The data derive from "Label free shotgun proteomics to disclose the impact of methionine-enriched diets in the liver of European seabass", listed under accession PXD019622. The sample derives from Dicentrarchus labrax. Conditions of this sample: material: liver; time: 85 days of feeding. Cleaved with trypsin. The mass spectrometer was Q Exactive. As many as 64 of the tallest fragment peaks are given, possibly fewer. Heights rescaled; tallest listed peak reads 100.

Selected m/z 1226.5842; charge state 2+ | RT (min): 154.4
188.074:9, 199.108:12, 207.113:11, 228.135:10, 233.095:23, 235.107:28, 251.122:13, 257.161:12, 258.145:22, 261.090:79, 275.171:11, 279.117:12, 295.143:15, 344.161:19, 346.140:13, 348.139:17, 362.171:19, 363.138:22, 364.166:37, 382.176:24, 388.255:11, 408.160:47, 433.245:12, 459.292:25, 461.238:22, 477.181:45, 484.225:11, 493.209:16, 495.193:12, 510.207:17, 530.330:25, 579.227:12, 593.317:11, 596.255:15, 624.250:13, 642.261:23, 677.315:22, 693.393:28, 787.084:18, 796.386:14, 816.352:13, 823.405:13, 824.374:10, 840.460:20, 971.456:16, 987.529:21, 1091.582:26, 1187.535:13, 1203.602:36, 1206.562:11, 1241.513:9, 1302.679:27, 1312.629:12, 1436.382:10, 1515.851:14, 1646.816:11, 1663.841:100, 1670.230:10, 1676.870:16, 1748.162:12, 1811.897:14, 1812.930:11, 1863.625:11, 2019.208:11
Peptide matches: {"MEFSFFPTYVTDFFYAALQK": 0.99}
Elemental formula: C121H162N22O31S
Error: +1.7 ppm
Explained intensity: 64%
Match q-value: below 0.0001
Peaks accounted for: 275.171 y2 +QK | 388.255 y3 +L | 459.292 y4 +A | 530.330 y5 +A | 693.393 y6 +Y | 840.460 y7 +F | 987.529 y8 +F | 1203.602 y10 +TD | 1302.679 y11 +V | 1663.841 y14 +PTY | 261.090 b2 +ME | 408.160 b3 +F | 495.193 b4 +S | 642.261 b5 +F | 257.161 y2-H2O | 258.145 y2-NH3 | 1646.816 y14-NH3 | 477.181 b4-H2O | 624.250 b5-H2O | 233.095 a2 | 199.108 int(PT) | 207.113 int(FS-CO) | 235.107 int(FS) | 295.143 int(FF) | 344.161 int(PTY-H2O) | 362.171 int(PTY) | 364.166 int(FSF-H2O) | 382.176 int(FSF) | 461.238 int(PTYV) | 677.315 int(PTYVTD)